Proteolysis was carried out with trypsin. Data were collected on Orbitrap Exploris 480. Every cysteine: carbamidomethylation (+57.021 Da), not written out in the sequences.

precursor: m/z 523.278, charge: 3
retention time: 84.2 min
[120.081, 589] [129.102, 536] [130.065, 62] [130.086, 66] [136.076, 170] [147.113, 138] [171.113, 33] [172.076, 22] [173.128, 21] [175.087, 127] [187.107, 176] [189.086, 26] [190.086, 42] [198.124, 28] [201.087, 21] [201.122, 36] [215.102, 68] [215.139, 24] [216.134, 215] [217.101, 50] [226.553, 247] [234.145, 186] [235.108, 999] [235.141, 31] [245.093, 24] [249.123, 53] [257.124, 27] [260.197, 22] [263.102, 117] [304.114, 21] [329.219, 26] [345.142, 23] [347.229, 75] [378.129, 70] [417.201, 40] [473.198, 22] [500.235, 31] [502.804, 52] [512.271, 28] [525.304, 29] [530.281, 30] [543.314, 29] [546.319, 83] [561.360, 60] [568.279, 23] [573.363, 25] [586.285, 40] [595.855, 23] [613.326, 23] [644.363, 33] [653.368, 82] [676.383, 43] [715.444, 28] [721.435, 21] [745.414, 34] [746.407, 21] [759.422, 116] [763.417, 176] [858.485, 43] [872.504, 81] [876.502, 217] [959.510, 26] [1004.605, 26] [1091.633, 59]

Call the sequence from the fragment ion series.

The 3+ precursor at m/z 523.278 corresponds to a neutral mass of 1566.812 Da.

y ladder from the C-terminus, baseline water + proton = 19.018:
y1 147.113: +128.095 = K
y2 234.145: +87.032 = S
y3 347.229: +113.084 = L/I
y5 561.360: +214.131 = maybe L/I + T; order not shown
y6 676.383: +115.023 = D
y7 763.417: +87.034 = S
y8 876.502: +113.085 = L/I
y9 1004.605: +128.103 = K
y10 1091.633: +87.028 = S
From the final y ion to the full peptide (MH+): 476.19 = unidentified residues

Series: b; read from: N-terminus; start: a proton (1.007):
b2 263.102: +262.095 = maybe D + F, or M + M; order not shown
b3 378.129: +115.027 = D

The complement of y 1091.633 lies 99.06 from b 378.129: V

That gives [262.095 Da]DVSKLSD[214.131 Da]LSK; these steps do not settle the rest. Any L could be I.

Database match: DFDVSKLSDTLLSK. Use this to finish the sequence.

262.095 Da is DF, whose residues add up to 262.095.
214.131 Da is TL, whose residues add up to 214.132.
Its calculated mass is 1566.814 Da, and the precursor gives 1566.812.

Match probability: 99%
Interpreted peaks: imm. F 120.081, y1-H2O 129.102, y1-NH3 130.086, y1 147.113, internal LS-CO 173.128, internal VS 187.107, internal LS 201.122, internal DV 215.102, internal TL 215.139, y2-H2O 216.134, y2 234.145, a2 235.108, b2-H2O 245.093, b2 263.102, internal SDT 304.114, y3-H2O 329.219, y3 347.229, b3 378.129, internal LSDT 417.201, y9 2+ 502.804, y10 2+ 546.319, y5 561.360, y11 2+ 595.855, y12-H2O 2+ 644.363, y12 2+ 653.368, y6 676.383, y7-H2O 745.414, y7 763.417, y8-H2O 858.485, y8 876.502, y9 1004.605, y10 1091.633